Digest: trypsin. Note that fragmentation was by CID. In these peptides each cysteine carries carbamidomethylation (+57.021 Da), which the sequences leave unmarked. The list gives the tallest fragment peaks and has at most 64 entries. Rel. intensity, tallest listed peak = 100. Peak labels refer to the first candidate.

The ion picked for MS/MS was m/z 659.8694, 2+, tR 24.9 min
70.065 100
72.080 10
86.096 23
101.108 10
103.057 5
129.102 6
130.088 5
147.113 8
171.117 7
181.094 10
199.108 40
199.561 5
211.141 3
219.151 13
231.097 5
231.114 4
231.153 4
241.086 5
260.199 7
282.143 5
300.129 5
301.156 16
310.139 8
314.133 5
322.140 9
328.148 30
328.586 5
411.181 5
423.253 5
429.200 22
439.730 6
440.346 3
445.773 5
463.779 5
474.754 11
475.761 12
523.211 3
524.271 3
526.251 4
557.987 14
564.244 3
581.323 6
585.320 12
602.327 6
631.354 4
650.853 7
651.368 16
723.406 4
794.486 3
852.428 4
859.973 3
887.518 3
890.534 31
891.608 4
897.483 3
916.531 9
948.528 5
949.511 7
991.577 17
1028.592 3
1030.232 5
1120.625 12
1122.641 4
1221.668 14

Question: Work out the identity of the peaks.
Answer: 70.065 [Imm-P], 72.080 [Imm-V], 86.096 [Imm-L/I], 101.108 [Imm-K], 129.102 [y1-H2O], 130.088 [y1-NH3], 147.113 [y1], 181.094 [b2-H2O], 199.108 [b2], 231.097 [internal TE], 260.199 [y2], 310.139 [b3-H2O], 322.140 [internal SAY], 328.148 [b3], 411.181 [b4-H2O], 423.253 [y3], 429.200 [b4], 445.773 [y8++], 526.251 [b5], 581.323 [y5], 602.327 [y11-H2O++], 650.853 [p-H2O++], 890.534 [y8], 991.577 [y9], 1120.625 [y10], 1221.668 [y11]

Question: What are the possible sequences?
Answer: PTETPLVSAYLK [99%]

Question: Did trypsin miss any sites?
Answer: Count: 0.

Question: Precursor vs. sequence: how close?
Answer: Calculation gives m/z 659.8663, hence an error of +4.7 ppm.